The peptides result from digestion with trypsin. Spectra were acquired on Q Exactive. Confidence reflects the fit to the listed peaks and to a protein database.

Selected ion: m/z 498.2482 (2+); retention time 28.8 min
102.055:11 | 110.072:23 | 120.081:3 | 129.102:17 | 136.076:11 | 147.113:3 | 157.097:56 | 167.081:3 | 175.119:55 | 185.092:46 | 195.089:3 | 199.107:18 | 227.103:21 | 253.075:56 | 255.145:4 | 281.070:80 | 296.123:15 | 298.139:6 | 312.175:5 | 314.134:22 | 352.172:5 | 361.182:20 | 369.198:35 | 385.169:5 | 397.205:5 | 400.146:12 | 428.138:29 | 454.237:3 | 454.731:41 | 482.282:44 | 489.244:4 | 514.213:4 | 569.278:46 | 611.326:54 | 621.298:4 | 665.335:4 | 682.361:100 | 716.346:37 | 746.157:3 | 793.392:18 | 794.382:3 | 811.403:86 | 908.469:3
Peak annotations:
y1 +R	175.12
y2 +H	312.18
y3 +G	369.20
y4 +I	482.28
y5 +E	611.33
y6 +A	682.36
y7 +E	811.40
y8^2 +P	454.73
b2 +SP	185.09
b3 +E	314.13
b4 +A	385.17
b5 +E	514.21
y3-NH3	352.17
y6-NH3	665.34
y7-H2O	793.39
y7-NH3	794.38
y7-H2O^2	397.21
b2-H2O	167.08
b3-H2O	296.12
a2	157.10
parent-H2O^2	489.24
internal GH	195.09
internal PE-CO	199.11
internal PE	227.10
internal PEA	298.14
immonium E	102.06
immonium H	110.07
Peptide matches:
  SPEAEIGHR | near certain, 99%
PTMs: none | Calculated monoisotopic mass: 994.4832 Da | Precursor mass error: -1.4 ppm | Explained intensity: 68% | Cleavages seen: 8 of 8 | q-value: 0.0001 | Measured neutral mass: 994.482 Da | Residues the ladder does not order: none